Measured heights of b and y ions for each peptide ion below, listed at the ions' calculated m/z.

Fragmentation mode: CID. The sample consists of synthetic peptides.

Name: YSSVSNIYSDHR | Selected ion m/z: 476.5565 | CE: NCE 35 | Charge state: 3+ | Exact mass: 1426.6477
|mass|intensity|Annotation|
|-----|-----|-----|
|175.119|0.01|y1|
|251.103|0.19|b2|
|312.178|0.03|y2|
|339.154|0.04|y5 2+|
|395.696|0.01|y6 2+|
|427.205|0.01|y3|
|437.203|0.01|b4|
|452.717|0.03|y7 2+|
|496.233|0.14|y8 2+|
|514.237|0.08|y4|
|545.767|0.09|y9 2+|
|589.283|1.00|y10 2+|
|632.799|0.54|y11 2+|
|638.278|0.18|b6|
|677.300|0.10|y5|
|751.362|0.02|b7|

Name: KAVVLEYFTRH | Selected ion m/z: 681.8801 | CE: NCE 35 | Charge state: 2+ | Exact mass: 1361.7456
|mass|intensity|Annotation|
|-----|-----|-----|
|200.139|0.01|b2|
|299.208|0.15|b3|
|312.178|0.10|y2|
|398.276|0.30|b4|
|413.226|0.23|y3|
|426.704|0.01|y6 2+|
|483.246|0.12|y7 2+|
|511.360|0.34|b5|
|526.295|0.03|b9 2+|
|532.780|0.06|y8 2+|
|560.294|0.36|y4|
|582.314|0.25|y9 2+|
|604.345|0.61|b10 2+|
|617.833|0.57|y10 2+|
|640.403|0.31|b6|
|723.357|0.76|y5|
|803.466|0.20|b7|
|852.400|0.89|y6|
|950.535|0.15|b8|
|965.484|1.00|y7|
|1051.582|0.09|b9|
|1064.552|0.58|y8|
|1163.621|0.21|y9|
|1207.683|0.88|b10|
|1234.658|0.16|y10|

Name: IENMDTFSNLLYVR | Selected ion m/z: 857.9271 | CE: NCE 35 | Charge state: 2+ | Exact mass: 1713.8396
|mass|intensity|Annotation|
|-----|-----|-----|
|243.134|0.02|b2|
|274.187|0.15|y2|
|357.177|0.14|b3|
|437.251|1.00|y3|
|488.217|0.06|b4|
|550.335|0.52|y4|
|556.809|0.02|y9 2+|
|603.244|0.15|b5|
|663.419|0.21|y5|
|704.292|0.14|b6|
|736.864|0.12|y12 2+|
|777.462|0.30|y6|
|801.385|0.05|y13 2+|
|864.494|0.69|y7|
|938.392|0.07|b8|
|1011.562|0.62|y8|
|1052.435|0.06|b9|
|1112.610|0.50|y9|
|1165.519|0.27|b10|
|1227.637|0.61|y10|
|1278.604|0.50|b11|
|1358.677|0.15|y11|
|1441.667|0.17|b12|
|1472.720|0.17|y12|
|1540.735|0.20|b13|